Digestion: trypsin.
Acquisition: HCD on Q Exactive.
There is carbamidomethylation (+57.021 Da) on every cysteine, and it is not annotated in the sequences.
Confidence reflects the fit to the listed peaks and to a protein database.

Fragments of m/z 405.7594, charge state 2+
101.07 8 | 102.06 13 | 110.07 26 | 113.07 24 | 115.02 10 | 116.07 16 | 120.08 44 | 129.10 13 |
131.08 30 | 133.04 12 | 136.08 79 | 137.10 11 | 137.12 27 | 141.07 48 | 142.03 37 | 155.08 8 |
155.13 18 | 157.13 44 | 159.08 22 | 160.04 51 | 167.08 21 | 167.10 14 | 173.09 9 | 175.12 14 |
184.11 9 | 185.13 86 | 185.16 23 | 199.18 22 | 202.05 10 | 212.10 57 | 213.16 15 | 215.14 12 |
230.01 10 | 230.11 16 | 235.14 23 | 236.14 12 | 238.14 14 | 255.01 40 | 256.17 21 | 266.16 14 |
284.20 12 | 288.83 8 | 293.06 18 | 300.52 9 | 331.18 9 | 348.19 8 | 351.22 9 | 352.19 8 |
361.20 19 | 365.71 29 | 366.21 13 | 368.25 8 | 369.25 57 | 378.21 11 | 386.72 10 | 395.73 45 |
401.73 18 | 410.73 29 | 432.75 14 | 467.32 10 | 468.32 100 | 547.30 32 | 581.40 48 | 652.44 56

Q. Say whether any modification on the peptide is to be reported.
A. Yes (a heavy SILAC label on R8).

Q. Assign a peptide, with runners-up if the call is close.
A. GTALVLAR[Label:13C(6)15N(4)]
Confidence in the match: 99%

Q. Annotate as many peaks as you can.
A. [(185.13, "y1"), (256.17, "y2"), (369.25, "y3"), (468.32, "y4"), (581.40, "y5"), (652.44, "y6"), (159.08, "b2"), (230.11, "b3"), (368.25, "y7-H2O 2+"), (141.07, "b2-H2O"), (212.10, "b3-H2O"), (131.08, "a2"), (284.20, "ALV internal")]